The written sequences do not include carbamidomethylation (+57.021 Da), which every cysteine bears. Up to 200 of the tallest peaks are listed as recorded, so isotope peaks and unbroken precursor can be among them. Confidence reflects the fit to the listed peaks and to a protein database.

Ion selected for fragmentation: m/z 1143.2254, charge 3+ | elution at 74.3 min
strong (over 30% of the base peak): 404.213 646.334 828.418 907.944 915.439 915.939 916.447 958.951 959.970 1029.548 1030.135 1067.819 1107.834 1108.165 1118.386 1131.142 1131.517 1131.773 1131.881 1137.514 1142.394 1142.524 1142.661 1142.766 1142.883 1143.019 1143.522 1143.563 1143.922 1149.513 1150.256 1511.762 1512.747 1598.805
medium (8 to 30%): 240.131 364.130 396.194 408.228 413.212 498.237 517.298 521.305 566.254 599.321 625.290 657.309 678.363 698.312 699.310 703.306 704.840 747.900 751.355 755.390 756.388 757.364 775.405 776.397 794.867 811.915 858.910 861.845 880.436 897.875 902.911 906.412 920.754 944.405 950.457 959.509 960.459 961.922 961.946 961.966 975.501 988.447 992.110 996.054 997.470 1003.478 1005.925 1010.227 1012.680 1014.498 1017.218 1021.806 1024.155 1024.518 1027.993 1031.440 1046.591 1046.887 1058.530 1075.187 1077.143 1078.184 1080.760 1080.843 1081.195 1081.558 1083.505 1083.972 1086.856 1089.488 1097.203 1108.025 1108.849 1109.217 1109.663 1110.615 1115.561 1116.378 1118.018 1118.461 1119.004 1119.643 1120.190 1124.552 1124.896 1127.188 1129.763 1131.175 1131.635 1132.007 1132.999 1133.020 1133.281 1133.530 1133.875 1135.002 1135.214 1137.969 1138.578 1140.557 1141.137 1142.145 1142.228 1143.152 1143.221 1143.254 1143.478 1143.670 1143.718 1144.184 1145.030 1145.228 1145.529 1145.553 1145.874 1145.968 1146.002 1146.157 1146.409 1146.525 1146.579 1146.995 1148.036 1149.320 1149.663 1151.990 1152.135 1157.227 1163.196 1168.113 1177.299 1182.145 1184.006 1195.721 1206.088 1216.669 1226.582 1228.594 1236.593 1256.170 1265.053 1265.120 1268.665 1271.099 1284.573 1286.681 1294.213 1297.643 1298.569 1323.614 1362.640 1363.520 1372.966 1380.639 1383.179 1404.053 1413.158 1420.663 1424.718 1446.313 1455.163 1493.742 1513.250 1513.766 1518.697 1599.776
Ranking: no peptide assigned
Neutral mass: 3426.654 Da

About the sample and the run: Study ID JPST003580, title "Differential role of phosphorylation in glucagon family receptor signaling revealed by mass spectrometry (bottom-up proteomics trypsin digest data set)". This sample is of Homo sapiens origin. Recorded for this sample: strain: FreeStyle 293-F; material: cells; treatment: vehicle (DMSO); time: 10 min. Digestion was done with trypsin.